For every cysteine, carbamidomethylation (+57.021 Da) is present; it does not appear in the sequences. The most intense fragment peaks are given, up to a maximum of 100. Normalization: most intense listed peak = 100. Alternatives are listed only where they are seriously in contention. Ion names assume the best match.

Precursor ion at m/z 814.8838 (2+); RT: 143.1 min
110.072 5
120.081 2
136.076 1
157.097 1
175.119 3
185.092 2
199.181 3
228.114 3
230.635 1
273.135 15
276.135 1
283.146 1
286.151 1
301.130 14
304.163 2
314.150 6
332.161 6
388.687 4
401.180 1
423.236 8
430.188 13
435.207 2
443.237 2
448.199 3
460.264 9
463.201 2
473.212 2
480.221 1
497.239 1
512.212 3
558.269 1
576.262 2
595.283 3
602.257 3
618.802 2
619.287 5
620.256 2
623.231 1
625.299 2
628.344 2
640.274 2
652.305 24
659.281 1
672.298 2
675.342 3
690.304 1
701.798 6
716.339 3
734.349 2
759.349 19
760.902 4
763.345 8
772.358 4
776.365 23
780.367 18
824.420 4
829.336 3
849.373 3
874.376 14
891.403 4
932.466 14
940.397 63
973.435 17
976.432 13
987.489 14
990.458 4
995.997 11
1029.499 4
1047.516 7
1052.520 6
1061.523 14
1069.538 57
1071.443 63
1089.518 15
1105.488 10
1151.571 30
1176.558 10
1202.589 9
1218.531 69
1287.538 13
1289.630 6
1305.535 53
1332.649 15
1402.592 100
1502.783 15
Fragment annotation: 175.119: y1 +R | 423.236: y3 +FT | 595.283: y5 +GD | 652.305: y6 +G | 780.367: y7 +Q | 940.397: y8 +C | 1071.443: y9 +M | 1305.535: y11 +SF | 1402.592: y12 +P | 701.798: y12++ | 763.345: y7-NH3 | 1287.538: y11-H2O | 199.181: a2 | 314.150: int. PSF-H2O | 332.161: int. PSF | 463.201: int. PSFM | 623.231: int. PSFMC | 120.081: immonium F
Sequences that fit:
1) IIPSFMCQGGDFTR: 0.99
PTMs: only the fixed ones; Error: +2.7 ppm; Matched intensity: 41%; Bond coverage: 9 of 13; Neutral mass: 1627.753 Da

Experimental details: Organisms in this study: Homo sapiens and Toxoplasma gondii RH. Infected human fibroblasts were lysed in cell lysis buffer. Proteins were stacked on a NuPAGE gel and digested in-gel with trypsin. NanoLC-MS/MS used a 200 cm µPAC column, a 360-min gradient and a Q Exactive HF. Experimental condition: strain: RH AP2XII-1 mAID / AP2XI-2 mAID; material: infected human foreskin fibroblast cells; genotype: AP2XII-1 and AP2XI-2 conditional double knockdown (auxin-inducible degron); treatment: indole-3-acetic acid (AP2 depletion); time: 48 h; medium: DMEM with 10% fetal bovine serum. Digestion: trypsin. Acquisition was done on Q Exactive HF.